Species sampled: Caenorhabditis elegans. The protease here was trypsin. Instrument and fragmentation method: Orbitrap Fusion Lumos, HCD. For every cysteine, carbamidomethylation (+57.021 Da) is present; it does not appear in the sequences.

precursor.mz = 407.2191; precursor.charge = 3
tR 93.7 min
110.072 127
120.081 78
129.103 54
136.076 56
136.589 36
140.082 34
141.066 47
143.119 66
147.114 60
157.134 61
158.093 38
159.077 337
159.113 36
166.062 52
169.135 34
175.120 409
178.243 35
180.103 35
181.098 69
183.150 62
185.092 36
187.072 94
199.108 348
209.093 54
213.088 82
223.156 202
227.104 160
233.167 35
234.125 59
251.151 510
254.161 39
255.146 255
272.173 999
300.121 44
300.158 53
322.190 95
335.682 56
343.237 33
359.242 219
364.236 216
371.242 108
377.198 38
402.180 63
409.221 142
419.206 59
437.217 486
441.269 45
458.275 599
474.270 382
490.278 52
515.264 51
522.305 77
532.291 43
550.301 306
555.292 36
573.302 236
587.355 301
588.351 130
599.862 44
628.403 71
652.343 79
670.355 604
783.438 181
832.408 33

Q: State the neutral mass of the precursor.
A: First m/z − 1.00728, then × 3: 1218.635 Da.

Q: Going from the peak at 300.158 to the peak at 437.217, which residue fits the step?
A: The gap is 137.059, which matches histidine (H), residue mass 137.059.

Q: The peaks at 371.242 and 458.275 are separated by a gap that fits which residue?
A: Peak-to-peak difference 87.033; matches serine (S), residue mass 87.032.

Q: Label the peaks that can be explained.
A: 175.120 is y1 | 272.173 is y2 | 136.589 is y2++ | 371.242 is y3 | 458.275 is y4 | 573.302 is y5 | 670.355 is y6 | 335.682 is y6++ | 783.438 is y7 | 187.072 is b2 | 300.158 is b3 | 437.217 is b4 | 550.301 is b5 | 158.093 is y1-NH3 | 254.161 is y2-H2O | 255.146 is y2-NH3 | 555.292 is y5-H2O | 652.343 is y6-H2O | 419.206 is b4-H2O | 532.291 is b5-H2O | 159.077 is a2 | 409.221 is a4 | 522.305 is a5 | 185.092 is PD-CO internal | 213.088 is PD internal | 223.156 is LH-CO internal | 251.151 is LH internal | 300.121 is PDS internal | 322.190 is ALH internal | 364.236 is LHI internal | 110.072 is imm. H

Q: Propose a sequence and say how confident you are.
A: DALHIPDSVPR (99%)

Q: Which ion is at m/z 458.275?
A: The annotation at m/z 458.275 is y4, which stands for the last 4 residues (SVPR), charge 1+.

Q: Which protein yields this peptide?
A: Carboxypeptidase (ctsa-2, Q94269), residues 2014 to 2024.